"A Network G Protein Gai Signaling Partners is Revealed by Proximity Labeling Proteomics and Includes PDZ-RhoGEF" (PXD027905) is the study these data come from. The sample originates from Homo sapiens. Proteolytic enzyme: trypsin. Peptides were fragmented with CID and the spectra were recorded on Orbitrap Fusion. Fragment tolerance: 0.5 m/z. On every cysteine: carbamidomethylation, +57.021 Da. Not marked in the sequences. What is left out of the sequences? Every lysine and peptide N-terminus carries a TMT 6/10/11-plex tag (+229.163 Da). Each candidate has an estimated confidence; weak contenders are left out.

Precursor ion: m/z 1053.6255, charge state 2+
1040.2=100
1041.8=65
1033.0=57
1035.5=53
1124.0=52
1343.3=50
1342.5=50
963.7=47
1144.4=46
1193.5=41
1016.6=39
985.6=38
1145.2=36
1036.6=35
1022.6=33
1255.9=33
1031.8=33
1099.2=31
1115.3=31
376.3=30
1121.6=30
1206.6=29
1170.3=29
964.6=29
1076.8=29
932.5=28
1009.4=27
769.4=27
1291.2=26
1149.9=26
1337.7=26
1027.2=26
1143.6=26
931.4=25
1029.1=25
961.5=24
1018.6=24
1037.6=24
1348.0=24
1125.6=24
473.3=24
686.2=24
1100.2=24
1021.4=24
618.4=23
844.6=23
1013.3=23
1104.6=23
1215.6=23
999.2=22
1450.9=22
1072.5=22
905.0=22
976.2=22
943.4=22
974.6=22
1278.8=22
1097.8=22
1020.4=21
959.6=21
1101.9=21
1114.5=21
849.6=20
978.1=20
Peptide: ALEIITDFSGIVLEK
P(correct): 90%
Formula: C92[13C]8H166N18[15N]2O28
Calculated monoisotopic mass: 2105.2390 Da
Precursor mass error: -1.2 ppm
Bonds covered: 6 of 14
Protein match: General transcription factor 3C polypeptide 3 (GTF3C3, Q9Y5Q9)
Location: 345-359
Organism: Homo sapiens
Precursor neutral mass: 2105.236 Da
Order not shown by the fragments: A1-I4, T6-D7, S9-V12, L13-E14
Peak labels: y1 at 376.3, y3 at 618.4, y7 at 974.6, y8 at 1121.6, y10 at 1337.7, y11 at 1450.9, b5 at 769.4, b7 at 985.6, b8-H2O at 1114.5, y8-NH3 or a8 at 1104.6